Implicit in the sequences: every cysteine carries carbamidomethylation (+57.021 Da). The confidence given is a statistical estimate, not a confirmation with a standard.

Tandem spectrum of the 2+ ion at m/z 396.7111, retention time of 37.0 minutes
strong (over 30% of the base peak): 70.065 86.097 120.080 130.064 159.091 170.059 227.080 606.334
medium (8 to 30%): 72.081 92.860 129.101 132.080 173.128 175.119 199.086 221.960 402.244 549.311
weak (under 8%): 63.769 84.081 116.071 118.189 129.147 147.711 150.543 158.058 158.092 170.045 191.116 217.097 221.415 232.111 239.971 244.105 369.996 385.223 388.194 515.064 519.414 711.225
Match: WGFGGLR
How sure: fairly high
Calculated monoisotopic mass: 791.4079 Da | Matched intensity: 47% | Backbone bonds with an ion: 4 of 6 | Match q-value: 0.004
Fragment matches:
* 86.097 = Imm-L/I
* 120.080 = Imm-F
* 158.092 = y1-NH3
* 159.091 = Imm-W
* 175.119 = y1
* 244.105 = b2
* 385.223 = y4-NH3
* 388.194 = precursor-NH3 2+
* 402.244 = y4
* 549.311 = y5
* 606.334 = y6

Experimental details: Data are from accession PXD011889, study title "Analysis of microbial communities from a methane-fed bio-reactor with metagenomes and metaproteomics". Microbial communities from a methane-fed bioreactor using selenate as the electron acceptor were studied to link community members to methane oxidation and selenate reduction. Metagenomes from biological replicates served as the protein database for metaproteomic detection of expressed proteins. Experimental condition: organism: bioreactor microbial community (Methylocystis, Pseudoxanthomonas, Meiothermus); treatment: methane with selenate as electron acceptor. The sample was digested using trypsin. Setup: Q Exactive Plus, HCD.